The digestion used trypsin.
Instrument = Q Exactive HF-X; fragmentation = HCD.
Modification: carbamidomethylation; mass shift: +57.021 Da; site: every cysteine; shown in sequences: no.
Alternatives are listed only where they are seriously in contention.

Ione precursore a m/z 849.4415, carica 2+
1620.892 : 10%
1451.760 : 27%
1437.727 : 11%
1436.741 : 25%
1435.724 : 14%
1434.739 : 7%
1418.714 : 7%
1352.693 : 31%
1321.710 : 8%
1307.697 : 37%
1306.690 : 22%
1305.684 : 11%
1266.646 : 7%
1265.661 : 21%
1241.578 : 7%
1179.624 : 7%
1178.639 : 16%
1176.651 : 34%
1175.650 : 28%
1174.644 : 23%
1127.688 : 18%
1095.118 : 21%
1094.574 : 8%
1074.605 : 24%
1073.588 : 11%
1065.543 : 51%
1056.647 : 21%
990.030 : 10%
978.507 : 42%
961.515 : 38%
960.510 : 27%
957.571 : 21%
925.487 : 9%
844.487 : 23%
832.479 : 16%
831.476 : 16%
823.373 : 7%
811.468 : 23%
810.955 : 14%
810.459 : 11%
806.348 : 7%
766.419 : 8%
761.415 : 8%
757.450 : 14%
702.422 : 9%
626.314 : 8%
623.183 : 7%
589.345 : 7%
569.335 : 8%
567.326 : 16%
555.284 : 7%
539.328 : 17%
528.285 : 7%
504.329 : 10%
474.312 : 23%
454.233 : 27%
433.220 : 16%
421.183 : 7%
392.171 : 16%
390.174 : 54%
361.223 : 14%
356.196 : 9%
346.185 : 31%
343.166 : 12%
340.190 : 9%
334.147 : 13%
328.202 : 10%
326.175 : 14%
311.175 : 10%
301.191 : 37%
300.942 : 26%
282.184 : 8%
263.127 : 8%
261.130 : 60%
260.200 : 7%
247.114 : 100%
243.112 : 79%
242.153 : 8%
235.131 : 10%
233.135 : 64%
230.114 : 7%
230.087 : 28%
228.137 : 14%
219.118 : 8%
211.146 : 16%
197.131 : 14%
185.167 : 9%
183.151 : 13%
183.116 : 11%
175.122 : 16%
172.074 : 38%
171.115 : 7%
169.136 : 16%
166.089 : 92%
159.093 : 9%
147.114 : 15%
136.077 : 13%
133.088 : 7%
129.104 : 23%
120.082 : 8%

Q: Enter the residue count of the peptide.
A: It has 15 residues.

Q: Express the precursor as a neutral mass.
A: 1696.868 Da, i.e. (m/z − 1.00728) × 2.

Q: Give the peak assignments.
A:
147.114: y1 +K
260.200: y2 +I
504.329: y4 +LM
766.419: y6 +FD
978.507: y8 +PD
1065.543: y9 +S
1178.639: y10 +I
1265.661: y11 +S
1352.693: y12 +S
1451.760: y13 +V
247.114: b2 +VM[Oxidation]
346.185: b3 +V
433.220: b4 +S
129.104: y1-18
1434.739: y13-17
183.116: b2-64
282.184: b3-64
569.335: b6-64
219.118: a2
120.082: Imm-F

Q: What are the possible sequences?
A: VM[Oxidation]VSSISPDFDLMIK
Chance of being right: 0.99

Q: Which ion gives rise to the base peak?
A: Ion: b2. m/z: 247.114. Corresponds to the first 2 residues (VM), charge 1+.